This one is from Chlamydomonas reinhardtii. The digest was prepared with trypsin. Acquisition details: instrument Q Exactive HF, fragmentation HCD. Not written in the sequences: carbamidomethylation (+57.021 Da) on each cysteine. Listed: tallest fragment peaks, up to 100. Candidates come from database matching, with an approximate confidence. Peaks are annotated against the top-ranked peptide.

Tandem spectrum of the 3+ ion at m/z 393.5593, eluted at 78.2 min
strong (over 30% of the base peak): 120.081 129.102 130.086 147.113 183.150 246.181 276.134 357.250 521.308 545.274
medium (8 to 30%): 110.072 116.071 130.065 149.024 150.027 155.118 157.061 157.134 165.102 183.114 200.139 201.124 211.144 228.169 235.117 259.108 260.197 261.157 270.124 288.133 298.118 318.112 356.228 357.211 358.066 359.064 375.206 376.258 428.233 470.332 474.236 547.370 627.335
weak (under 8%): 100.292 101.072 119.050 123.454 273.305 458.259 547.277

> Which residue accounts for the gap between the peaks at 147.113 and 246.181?
Taking the difference yields 99.068, in agreement with valine (V), residue mass 99.068.

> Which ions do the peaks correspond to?
147.113 is y1, 246.181 is y2, 521.308 is y4, 261.157 is y4(2+), 228.169 is b2, 474.236 is b4, 545.274 is b5, 129.102 is y1-18, 130.086 is y1-17, 356.228 is y3-18, 357.211 is y3-17, 211.144 is b2-17, 318.112 is internal MDA, 101.072 is immonium Q, 120.081 is immonium F

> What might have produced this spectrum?
KVMDALFQVK (confidence 99%)